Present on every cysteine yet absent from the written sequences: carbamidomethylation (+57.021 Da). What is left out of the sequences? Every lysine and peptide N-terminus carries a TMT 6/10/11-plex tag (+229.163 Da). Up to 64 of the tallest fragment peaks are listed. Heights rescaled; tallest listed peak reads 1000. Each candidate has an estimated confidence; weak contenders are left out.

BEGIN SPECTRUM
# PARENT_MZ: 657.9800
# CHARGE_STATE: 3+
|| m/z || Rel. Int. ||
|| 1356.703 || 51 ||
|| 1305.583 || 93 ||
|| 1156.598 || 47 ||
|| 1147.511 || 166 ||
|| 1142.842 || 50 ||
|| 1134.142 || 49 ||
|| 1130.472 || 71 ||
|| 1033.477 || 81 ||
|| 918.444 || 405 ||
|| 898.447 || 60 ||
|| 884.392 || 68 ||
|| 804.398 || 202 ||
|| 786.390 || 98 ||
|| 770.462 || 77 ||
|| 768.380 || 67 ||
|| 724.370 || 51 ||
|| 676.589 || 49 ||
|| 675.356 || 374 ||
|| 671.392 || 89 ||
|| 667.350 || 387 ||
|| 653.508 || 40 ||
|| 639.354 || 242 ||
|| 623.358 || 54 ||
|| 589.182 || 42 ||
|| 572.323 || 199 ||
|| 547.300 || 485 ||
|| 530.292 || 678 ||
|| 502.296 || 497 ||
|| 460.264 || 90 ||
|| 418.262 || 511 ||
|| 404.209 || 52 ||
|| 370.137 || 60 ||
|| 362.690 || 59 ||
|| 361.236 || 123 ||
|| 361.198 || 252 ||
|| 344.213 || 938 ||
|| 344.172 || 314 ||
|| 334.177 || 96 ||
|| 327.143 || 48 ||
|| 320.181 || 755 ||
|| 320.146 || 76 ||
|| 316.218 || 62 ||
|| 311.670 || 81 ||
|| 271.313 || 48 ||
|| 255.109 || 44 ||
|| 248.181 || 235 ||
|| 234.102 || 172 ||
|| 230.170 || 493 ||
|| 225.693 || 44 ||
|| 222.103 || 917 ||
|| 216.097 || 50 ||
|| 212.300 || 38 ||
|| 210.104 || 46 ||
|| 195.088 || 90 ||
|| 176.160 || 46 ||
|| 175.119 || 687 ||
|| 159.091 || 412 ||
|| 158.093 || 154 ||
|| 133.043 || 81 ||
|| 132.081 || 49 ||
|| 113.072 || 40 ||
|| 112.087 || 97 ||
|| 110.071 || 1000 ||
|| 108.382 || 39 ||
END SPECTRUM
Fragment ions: 175.119 = y1, 361.198 = y2, 460.264 = y3, 547.300 = y4, 675.356 = y5, 804.398 = y6, 918.444 = y7, 1033.477 = y8, 1147.511 = y9, 1305.583 = y11, 344.213 = b1, 530.292 = b2, 667.350 = b3, 334.177 = b3++, 724.370 = b4, 362.690 = b4++, 158.093 = y1-NH3, 344.172 = y2-NH3, 786.390 = y6-H2O, 1130.472 = y9-NH3, 404.209 = b5-H2O++, 316.218 = a1, 502.296 = a2, 639.354 = a3, 195.088 = int HG, 216.097 = int TN, 110.071 = imm(H), 112.087 = imm(R-NH3), 159.091 = imm(W), 230.170 = whole tag
Candidate: NWHGTNDNEQSVWR - 0.99
PTMs: only the fixed ones
Error: -0.2 ppm
Bond coverage: 13 of 13
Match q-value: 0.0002
Taxon: Homo sapiens
Peptide ends: one end was not made by the enzyme
Order taken from the database: none

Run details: The sample analysed here came from Homo sapiens. Sample details: material: lysate mix of HEK293, K-562, HepG2 cells and placenta; method: kinobeads pull-down, TMT labelled. Protease used: trypsin.